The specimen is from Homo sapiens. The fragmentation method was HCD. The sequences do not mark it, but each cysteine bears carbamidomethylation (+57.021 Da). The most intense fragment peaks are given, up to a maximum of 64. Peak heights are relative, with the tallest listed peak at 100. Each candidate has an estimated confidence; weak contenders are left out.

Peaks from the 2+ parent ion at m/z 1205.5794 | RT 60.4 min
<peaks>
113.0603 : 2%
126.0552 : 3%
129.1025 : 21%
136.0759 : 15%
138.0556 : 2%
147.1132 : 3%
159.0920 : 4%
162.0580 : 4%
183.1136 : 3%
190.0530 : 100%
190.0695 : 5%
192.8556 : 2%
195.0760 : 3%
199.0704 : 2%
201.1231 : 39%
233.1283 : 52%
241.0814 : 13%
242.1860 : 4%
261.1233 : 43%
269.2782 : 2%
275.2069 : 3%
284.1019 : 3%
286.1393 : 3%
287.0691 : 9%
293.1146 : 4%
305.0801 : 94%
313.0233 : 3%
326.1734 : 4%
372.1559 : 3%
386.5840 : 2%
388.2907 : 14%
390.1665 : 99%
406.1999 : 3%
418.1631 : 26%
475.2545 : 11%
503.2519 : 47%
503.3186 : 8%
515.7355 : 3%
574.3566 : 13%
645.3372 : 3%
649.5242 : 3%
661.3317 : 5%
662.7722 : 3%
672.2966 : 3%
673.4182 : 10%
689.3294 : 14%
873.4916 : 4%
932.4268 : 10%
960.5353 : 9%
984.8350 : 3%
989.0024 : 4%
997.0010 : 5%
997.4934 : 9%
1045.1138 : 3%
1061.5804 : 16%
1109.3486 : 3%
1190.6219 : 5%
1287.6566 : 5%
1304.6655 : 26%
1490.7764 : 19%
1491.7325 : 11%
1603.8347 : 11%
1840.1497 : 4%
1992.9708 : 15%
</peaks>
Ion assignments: 129.10 [y1-H2O+], 136.08 [imm. Y], 147.11 [y1+], 159.09 [imm. W], 162.06 [a1+], 190.05 [b1+], 233.13 [PY-CO internal], 241.08 [b2-CH4SO+], 242.19 [LK internal], 261.12 [PY internal], 275.21 [y2+], 286.14 [VAD internal], 287.07 [b2-H2O+], 293.11 [YE internal], 305.08 [b2+], 326.17 [DIP internal], 388.29 [y3+], 390.17 [a3+], 418.16 [b3+], 503.25 [IPYE internal], 503.32 [y4+], 574.36 [y5+], 673.42 [y6+], 689.33 [PYELW internal], 960.54 [y9+], 997.00 [y17++], 1061.58 [y10+], 1190.62 [y11+], 1304.67 [y12+], 1603.83 [y14+], 1992.97 [y17+]
Proposed peptide: [Acetyl]-M[Oxidation]DIPYELWNETSAEVADLKK
Posterior probability: 0.99
Lower-ranked matches: none in contention
Elemental formula: C107H164N24O37S; Monoisotopic mass: 2409.1410 Da; Source protein: Protein canopy homolog 3 (CNPY3, Q9BT09); Location: 145-164; Species: Homo sapiens; Measured neutral mass: 2409.144 Da; Order not fixed by the main ion series: P4-E6, L7-W8, S12-E14